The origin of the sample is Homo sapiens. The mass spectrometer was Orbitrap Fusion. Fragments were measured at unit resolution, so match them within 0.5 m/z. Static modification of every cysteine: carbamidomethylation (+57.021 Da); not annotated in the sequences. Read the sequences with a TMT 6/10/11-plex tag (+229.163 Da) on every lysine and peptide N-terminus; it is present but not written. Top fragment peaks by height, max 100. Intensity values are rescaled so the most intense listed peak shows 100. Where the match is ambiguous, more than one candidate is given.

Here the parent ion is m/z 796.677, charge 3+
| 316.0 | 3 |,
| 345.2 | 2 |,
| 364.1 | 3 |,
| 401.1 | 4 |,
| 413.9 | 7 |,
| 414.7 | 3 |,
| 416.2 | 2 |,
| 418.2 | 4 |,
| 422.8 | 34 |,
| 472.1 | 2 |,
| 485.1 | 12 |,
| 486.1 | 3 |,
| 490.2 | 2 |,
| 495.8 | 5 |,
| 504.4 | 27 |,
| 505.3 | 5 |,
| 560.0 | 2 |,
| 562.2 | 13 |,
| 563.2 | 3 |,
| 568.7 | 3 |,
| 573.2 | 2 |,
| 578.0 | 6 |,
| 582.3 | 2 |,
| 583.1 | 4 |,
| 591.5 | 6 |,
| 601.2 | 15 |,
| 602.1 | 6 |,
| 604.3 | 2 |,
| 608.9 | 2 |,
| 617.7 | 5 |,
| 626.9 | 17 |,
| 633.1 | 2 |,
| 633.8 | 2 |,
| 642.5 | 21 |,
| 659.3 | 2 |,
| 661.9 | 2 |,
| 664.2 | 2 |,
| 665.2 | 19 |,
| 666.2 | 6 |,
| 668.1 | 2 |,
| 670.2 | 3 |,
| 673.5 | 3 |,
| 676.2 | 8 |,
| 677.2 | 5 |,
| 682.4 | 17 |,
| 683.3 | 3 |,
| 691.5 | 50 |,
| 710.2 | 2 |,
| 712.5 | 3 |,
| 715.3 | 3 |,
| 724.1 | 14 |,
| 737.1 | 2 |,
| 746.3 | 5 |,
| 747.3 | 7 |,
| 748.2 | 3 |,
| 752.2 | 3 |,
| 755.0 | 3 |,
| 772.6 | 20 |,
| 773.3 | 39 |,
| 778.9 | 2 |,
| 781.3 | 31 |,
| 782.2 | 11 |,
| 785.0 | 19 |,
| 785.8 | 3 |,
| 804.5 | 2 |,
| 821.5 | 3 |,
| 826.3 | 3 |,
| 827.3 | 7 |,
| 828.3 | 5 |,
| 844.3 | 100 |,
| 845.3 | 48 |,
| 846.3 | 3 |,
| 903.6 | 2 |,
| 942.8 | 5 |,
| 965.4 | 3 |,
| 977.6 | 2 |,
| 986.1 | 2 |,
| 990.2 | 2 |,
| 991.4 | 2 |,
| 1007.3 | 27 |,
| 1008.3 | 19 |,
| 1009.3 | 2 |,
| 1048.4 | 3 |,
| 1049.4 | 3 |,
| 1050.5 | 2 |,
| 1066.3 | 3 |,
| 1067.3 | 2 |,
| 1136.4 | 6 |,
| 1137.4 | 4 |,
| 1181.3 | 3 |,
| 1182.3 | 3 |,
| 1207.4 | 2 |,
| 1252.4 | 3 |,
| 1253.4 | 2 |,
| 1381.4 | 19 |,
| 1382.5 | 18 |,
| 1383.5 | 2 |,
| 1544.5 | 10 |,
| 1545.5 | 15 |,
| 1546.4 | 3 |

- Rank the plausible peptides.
  #1 DAS[Phospho]PTPSTDAEYPANGSGADR | 95%

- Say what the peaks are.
  y9 844.3
b11++ 691.5
y9 isotope 845.3
b12++ 773.3
y9++ 422.8
b5 781.3
y10 1007.3
y10++ 504.4
b11-H3PO4++ 642.5
b11 1381.4
y10 isotope 1008.3
b11 isotope 1382.5
b11-H2O++ 682.4
b10++ 626.9
b12-H3PO4++ 724.1
y6 562.2
b3-H3PO4 485.1
b5 isotope 782.2
b12 1544.5
y7 676.2
y9-NH3 827.3
y11 1136.4
y11 isotope 1137.4
y4 418.2
b3 583.1
y4-NH3 401.1
y6 isotope 563.2
y9-H2O 826.3
b10 1252.4
b9 1181.3
y11++ 568.7
b8 1066.3
b3-H3PO4 isotope 486.1
b8-H2O 1048.4
y13++ 661.9
y16++ 804.5
y12++ 604.3
b2 416.2
b10 isotope 1253.4
b8 isotope 1067.3
y12 1207.4
b1 345.2